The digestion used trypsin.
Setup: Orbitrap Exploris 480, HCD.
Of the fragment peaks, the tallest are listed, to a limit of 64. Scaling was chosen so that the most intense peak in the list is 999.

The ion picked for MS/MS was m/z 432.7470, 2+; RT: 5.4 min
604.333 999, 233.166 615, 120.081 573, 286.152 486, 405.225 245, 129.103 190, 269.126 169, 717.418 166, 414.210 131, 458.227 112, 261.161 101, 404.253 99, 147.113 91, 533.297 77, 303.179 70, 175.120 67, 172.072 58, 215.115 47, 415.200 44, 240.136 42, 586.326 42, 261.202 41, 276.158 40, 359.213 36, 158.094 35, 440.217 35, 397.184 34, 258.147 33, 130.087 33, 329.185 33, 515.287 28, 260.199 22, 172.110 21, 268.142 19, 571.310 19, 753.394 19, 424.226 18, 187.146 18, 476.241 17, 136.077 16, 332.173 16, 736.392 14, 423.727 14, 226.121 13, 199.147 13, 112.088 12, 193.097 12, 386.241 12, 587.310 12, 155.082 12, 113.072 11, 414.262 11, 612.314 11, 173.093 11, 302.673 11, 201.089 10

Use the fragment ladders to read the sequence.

Since the precursor at m/z 432.7470 has charge 2+, its neutral mass is 863.479 Da.

y ladder as read from the C-terminus, with water plus a proton (19.018) as the base:
y1 147.113: +128.095 = K
y2 276.158: +129.045 = E
y3 404.253: +128.095 = K
y4 533.297: +129.044 = E
y5 604.333: +71.036 = A
y6 717.418: +113.085 = L/I
The last y ion falls 147.07 short of MH+, which corresponds to F

The peptide that matches is FIAEKEK, with a calculated mass of 863.475 Da. The mass differences alone cannot distinguish L from I.

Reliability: secure, 99%
Matched peaks: 147.113 -> y1, 276.158 -> y2, 404.253 -> y3, 533.297 -> y4, 604.333 -> y5, 302.673 -> y5++, 717.418 -> y6, 359.213 -> y6++, 261.161 -> b2, 129.103 -> y1-H2O, 130.087 -> y1-NH3, 258.147 -> y2-H2O, 386.241 -> y3-H2O, 515.287 -> y4-H2O, 586.326 -> y5-H2O, 587.310 -> y5-NH3, 233.166 -> a2, 173.093 -> internal-AE-CO, 201.089 -> internal-AE, 329.185 -> internal-AEK, 458.227 -> internal-AEKE, 120.081 -> immonium F